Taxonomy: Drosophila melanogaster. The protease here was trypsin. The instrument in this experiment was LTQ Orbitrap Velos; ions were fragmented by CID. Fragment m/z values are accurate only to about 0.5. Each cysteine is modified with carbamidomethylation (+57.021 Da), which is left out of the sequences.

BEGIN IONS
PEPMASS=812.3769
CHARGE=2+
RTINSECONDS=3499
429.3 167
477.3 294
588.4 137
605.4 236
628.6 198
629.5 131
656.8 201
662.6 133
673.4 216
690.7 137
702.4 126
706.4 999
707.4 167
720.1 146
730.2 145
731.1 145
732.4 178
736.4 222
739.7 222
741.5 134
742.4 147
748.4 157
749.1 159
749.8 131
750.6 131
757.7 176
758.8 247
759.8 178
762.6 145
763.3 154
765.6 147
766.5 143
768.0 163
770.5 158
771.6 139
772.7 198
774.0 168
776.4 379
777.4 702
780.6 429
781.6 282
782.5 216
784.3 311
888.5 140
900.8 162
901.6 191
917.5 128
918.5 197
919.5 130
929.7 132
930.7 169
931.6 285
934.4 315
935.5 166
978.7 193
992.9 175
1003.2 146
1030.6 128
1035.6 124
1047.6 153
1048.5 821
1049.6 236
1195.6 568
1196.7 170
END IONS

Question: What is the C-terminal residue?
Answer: Lysine, K.

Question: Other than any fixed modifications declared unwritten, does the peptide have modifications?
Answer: No, nothing to report.

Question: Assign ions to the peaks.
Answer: y5 = 477.3, y6 +Q = 605.4, y7 +T = 706.4, y9 +EV = 934.4, y10 +N = 1048.5, y11 +F = 1195.6, y14^2 +DEL = 777.4, b4 = 429.3, b8 = 918.5, y9-NH3 = 917.5, b6-NH3 = 673.4, y7+i = 707.4, b8+i = 919.5, y9+i = 935.5, y10+i = 1049.6, y11+i = 1196.7

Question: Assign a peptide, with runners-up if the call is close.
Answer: ADELFNEVTQDASGK
Estimated confidence: 0.99

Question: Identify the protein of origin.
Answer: Ryanodine receptor (RyR, Q24498), residues 1596 to 1610.

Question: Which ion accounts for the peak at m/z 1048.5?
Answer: The signal at m/z 1048.5 corresponds to y10, namely the last 10 residues (NEVTQDASGK), charge 1+.